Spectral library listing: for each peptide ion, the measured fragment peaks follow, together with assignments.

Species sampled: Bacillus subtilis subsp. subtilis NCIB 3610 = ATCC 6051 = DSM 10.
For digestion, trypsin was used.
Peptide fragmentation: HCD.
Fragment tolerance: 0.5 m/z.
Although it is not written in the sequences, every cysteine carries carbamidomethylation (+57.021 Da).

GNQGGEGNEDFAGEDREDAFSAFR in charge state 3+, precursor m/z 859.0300
1139.13: 1.00 | 809.52: 0.94 (y14^2) | 1017.41: 0.78 (y18^2) |
1110.61: 0.74 | 867.50: 0.46 | 549.87: 0.45 (y9^2) |
698.17: 0.44 (y6) | 257.20: 0.41 | 841.18: 0.41 |
1138.33: 0.39 (y21^2) | 597.23: 0.39 | 296.21: 0.38 |
842.42: 0.38 | 796.17: 0.36 | 700.42: 0.35 (y12^2) |
981.20: 0.35 | 244.09: 0.35 | 276.23: 0.34 |
932.19: 0.33 | 1109.98: 0.31 (y20^2) | 561.02: 0.31 |
300.15: 0.29 (b3) | 1194.53: 0.29 | 1073.25: 0.28 |
283.20: 0.28 | 256.05: 0.28 | 359.09: 0.27 |
470.94: 0.27 | 340.11: 0.27 (b4-17) | 735.89: 0.27 (y13^2) |
1129.81: 0.27 | 352.07: 0.26 | 810.41: 0.26 |
487.26: 0.26 | 373.18: 0.26 | 233.12: 0.25 |
310.20: 0.25 | 226.17: 0.25 | 295.20: 0.24 |
1082.07: 0.24 | 341.08: 0.24 | 228.11: 0.24 |
324.12: 0.24 | 988.74: 0.24 (y17^2) | 486.26: 0.24 |
229.15: 0.24 | 971.34: 0.23 | 768.06: 0.23 |
607.70: 0.23 | 922.91: 0.22 | 275.14: 0.22 |
600.24: 0.22 (b7) | 369.12: 0.22 | 603.23: 0.21 |
699.25: 0.21 (y6 M+1) | 468.11: 0.21 | 397.20: 0.21 (b5-17) |
322.10: 0.21 (y2) | 481.11: 0.21 | 1196.82: 0.21 |
510.07: 0.20 | 398.04: 0.20 | 229.94: 0.20 |
380.09: 0.20 | 541.39: 0.20 | 884.71: 0.20 |
656.28: 0.20 | 736.67: 0.20 | 445.07: 0.20 |
353.28: 0.19 | 493.91: 0.19 | 538.59: 0.19 |
770.58: 0.19 | 628.34: 0.19 | 385.94: 0.19 |
873.63: 0.19 | 1005.46: 0.18 | 831.31: 0.18 |
609.21: 0.18 | 672.10: 0.18 | 221.13: 0.18 |
1072.50: 0.18 | 238.12: 0.18 | 1147.52: 0.18 |
980.14: 0.18 | 284.10: 0.17 | 544.14: 0.17 |
384.16: 0.17 | 528.24: 0.17 | 849.40: 0.17 |
356.27: 0.16 | 570.14: 0.16 | 325.15: 0.16 |
207.98: 0.16 | 416.05: 0.16 | 972.57: 0.16 |
357.30: 0.16 | 438.29: 0.15 | 350.07: 0.15 |
270.04: 0.15
Certainty: 0.99